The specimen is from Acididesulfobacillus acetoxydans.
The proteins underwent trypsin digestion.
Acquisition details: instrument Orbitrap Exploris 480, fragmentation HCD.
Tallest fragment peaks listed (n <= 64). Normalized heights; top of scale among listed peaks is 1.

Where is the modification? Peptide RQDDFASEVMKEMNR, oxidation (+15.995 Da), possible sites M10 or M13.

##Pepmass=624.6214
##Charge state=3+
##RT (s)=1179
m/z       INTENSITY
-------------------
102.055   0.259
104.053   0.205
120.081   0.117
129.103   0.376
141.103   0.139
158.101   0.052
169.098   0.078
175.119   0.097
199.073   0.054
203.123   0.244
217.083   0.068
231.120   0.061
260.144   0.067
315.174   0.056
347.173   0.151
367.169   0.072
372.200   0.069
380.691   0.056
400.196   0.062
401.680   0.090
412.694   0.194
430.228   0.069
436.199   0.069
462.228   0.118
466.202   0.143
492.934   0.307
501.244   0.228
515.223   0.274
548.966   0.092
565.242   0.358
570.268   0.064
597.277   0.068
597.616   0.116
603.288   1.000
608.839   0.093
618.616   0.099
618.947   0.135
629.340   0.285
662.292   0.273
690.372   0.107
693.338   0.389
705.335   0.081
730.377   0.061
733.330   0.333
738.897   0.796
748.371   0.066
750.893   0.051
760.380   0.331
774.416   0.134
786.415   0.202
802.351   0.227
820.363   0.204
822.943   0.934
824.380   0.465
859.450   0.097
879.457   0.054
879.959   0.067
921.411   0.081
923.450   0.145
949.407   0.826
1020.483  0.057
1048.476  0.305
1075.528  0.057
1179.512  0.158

For y4 at 565.242, y5 at 693.338 and b10 at 1179.512, M13 gives a match and placement on M10 gives none. The modification is located at M13, i.e. RQDDFASEVMKEM[Oxidation]NR.

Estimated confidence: very high, 99%
Marked peaks: imm. E (102.055), imm. M (104.053), imm. F (120.081), y1 (175.119), int. SE-H2O (199.073), int. VM-CO (203.123), int. SE (217.083), int. VM (231.120), int. MK (260.144), y5-CH4SO^2 (315.174), y5^2 (347.173), b6^2 (367.169), a3 (372.200), y6-CH4SO^2 (380.691), b3 (400.196), b7-H2O^2 (401.680), y6^2 (412.694), y7-CH4SO^2 (430.228), y3 (436.199), y7^2 (462.228), b8-H2O^2 (466.202), y4-CH4SO (501.244), b4 (515.223), y4 (565.242), y9^2 (570.268), y10-NH3^2 (597.277), precursor-CH4SO^3 (603.288), precursor-H2O^3 (618.616), precursor-NH3^3 (618.947), y5-CH4SO (629.340), b5 (662.292), y5 (693.338), a6 (705.335), b6 (733.330), y6-CH4SO (760.380), b7-H2O (802.351), b7 (820.363), y6 (824.380), y7-CH4SO (859.450), a8 (921.411), y7 (923.450), b8 (949.407), a9 (1020.483), b9 (1048.476), y9-CH4SO (1075.528), b10 (1179.512)